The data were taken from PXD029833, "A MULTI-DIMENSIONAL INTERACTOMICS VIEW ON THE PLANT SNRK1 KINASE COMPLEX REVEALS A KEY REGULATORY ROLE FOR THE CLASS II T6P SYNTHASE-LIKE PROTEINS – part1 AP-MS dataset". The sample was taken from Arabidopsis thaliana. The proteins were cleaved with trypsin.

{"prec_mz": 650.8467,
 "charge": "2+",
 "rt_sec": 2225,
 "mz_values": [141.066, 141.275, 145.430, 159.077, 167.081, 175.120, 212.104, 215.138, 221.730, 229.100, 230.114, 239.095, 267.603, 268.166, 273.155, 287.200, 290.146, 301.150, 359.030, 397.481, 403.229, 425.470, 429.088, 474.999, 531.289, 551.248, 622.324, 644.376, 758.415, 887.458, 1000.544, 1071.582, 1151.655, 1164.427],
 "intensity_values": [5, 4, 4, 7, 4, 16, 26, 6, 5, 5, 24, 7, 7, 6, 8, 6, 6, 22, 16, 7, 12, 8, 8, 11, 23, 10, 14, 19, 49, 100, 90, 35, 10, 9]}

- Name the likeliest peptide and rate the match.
  ASAALENLQLDR
Match probability: 99%

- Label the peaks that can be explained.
  175.120 -> y1, 290.146 -> y2, 403.229 -> y3, 531.289 -> y4, 644.376 -> y5, 758.415 -> y6, 887.458 -> y7, 1000.544 -> y8, 1071.582 -> y9, 159.077 -> b2, 230.114 -> b3, 301.150 -> b4, 141.066 -> b2-H2O, 212.104 -> b3-H2O, 273.155 -> a4

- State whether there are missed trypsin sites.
  Missed sites: 0.